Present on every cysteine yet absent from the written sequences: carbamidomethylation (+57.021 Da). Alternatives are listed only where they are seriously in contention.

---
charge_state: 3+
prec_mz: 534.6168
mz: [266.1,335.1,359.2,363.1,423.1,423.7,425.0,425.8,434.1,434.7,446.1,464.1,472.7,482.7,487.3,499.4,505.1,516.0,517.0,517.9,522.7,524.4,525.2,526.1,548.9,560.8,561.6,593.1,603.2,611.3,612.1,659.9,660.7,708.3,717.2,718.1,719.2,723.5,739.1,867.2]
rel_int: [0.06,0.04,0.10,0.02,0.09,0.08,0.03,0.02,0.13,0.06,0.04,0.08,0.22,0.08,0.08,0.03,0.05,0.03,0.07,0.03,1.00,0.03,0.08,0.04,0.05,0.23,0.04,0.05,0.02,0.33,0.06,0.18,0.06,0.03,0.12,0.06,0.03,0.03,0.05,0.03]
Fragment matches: y7+ (717.2), y7++ (359.2), y8++ +K (423.1), y9++ +Q (487.3), y10++ +F (560.8), y11++ +T (611.3), y12++ +P (659.9), y13++ +P (708.3), y13+++ (472.7), b4-H2O+ (363.1), b5-H2O+ (464.1), b8-H2O+ (867.2), b9-H2O++ (482.7), b8-H2O++ or y12-H2O+++ (434.1), y7+ M+1 (718.1)
Ranked matches:
1. EGPPTFQKPAMTVAK (very high)
Precursor mass error: +0.2 ppm; Backbone bonds with an ion: 7 of 14; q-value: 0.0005; Precursor neutral mass: 1600.829 Da; Order not fixed by the main ion series: E1-G2, P9-K15

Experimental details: Organism of origin: Ceratopteris richardii. Sample conditions: run type: fraction series; material: frond extract; extract: native extract, size exclusion chromatography. The digesting enzyme was trypsin. MS instrument: Orbitrap Fusion. The fragment scans are low resolution (about ±0.5 m/z).